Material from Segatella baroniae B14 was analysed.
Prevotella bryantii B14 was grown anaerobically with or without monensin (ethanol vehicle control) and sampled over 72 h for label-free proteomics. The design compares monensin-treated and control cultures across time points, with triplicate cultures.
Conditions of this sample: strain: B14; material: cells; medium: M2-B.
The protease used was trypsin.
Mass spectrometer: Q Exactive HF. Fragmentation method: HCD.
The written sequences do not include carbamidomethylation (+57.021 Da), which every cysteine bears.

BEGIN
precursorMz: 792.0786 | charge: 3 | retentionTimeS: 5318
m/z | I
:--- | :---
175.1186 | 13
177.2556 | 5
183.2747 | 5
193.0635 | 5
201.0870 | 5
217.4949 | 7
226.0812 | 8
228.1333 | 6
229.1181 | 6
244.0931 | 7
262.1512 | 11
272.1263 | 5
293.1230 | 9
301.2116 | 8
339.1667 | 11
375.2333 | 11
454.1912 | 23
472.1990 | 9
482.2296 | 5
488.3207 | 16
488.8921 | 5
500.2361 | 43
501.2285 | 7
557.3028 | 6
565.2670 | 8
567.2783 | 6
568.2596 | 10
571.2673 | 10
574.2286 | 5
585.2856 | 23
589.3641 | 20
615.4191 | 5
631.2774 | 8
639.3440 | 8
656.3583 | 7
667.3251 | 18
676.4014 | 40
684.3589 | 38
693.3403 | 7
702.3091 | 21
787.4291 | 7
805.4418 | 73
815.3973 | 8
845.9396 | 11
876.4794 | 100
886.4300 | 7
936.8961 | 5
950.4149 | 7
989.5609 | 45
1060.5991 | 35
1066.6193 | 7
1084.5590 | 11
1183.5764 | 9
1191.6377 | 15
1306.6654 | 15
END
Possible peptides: {"ENLDLVPSSLDMALAESTLISR": "99%"}
Cleavages seen: 16 of 21
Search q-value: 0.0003
Taxon: Segatella baroniae
Precursor neutral mass: 2373.214 Da
Residues the ladder does not order: E1-N2, L3-D4, P7-L10
Ions assigned: {"175.1186": "y1", "262.1512": "y2", "375.2333": "y3", "488.3207": "y4", "589.3641": "y5", "676.4014": "y6", "805.4418": "y7", "876.4794": "y8", "989.5609": "y9", "1060.5991": "y10", "1191.6377": "y11", "1306.6654": "y12", "845.9396": "y16(2+)", "244.0931": "b2", "472.1990": "b4", "585.2856": "b5", "684.3589": "b6", "1183.5764": "b11", "787.4291": "y7-18", "226.0812": "b2-18", "339.1667": "b3-18", "454.1912": "b4-18", "567.2783": "b5-18", "568.2596": "b5-17", "667.3251": "b6-17", "656.3583": "a6", "201.0870": "int(AE)", "228.1333": "int(NL)", "229.1181": "int(LD)", "272.1263": "int(PSS)", "500.2361": "int(PSSLD)", "631.2774": "int(PSSLDM)"}